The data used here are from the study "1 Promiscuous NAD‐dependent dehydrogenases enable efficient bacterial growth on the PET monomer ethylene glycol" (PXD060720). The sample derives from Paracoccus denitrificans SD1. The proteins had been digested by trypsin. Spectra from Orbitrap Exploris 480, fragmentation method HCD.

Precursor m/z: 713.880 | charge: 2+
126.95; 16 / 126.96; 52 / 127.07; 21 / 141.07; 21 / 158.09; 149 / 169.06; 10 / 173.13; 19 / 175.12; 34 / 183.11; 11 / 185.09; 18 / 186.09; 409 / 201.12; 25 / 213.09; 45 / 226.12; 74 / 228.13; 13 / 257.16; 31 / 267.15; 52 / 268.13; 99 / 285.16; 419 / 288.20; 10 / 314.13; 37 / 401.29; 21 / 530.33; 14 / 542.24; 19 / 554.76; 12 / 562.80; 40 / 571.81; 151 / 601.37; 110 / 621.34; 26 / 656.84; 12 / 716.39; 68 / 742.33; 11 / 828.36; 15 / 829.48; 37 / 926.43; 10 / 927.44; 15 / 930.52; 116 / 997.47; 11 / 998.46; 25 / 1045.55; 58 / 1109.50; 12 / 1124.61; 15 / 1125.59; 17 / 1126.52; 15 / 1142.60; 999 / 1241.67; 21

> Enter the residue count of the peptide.
Number of residues: 13.

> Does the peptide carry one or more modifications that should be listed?
Negative.

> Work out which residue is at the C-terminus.
R, arginine.

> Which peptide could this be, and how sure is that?
* NAVPDTLDAEIIR: 99%

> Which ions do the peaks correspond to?
175.12 = y(1)+, 288.20 = y(2)+, 401.29 = y(3)+, 530.33 = y(4)+, 601.37 = y(5)+, 716.39 = y(6)+, 829.48 = y(7)+, 930.52 = y(8)+, 1045.55 = y(9)+, 1142.60 = y(10)+, 571.81 = y(10)++, 1241.67 = y(11)+, 621.34 = y(11)++, 186.09 = b(2)+, 285.16 = b(3)+, 1125.59 = y(10)-NH3+, 562.80 = y(10)-H2O++, 169.06 = b(2)-NH3+, 267.15 = b(3)-H2O+, 268.13 = b(3)-NH3+, 158.09 = a(2)+, 257.16 = a(3)+, 185.09 = int. PD-CO, 213.09 = int. PD, 314.13 = int. PDT, 542.24 = int. PDTLD

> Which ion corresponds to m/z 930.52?
m/z 930.52 is due to y(8)+, that is, the last 8 residues (TLDAEIIR), charge 1+.

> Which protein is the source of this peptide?
Glutamate synthase [NADPH] large chain (Pden_0488, A1AZA6), residues 1238 to 1250.

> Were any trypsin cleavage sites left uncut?
Zero missed sites.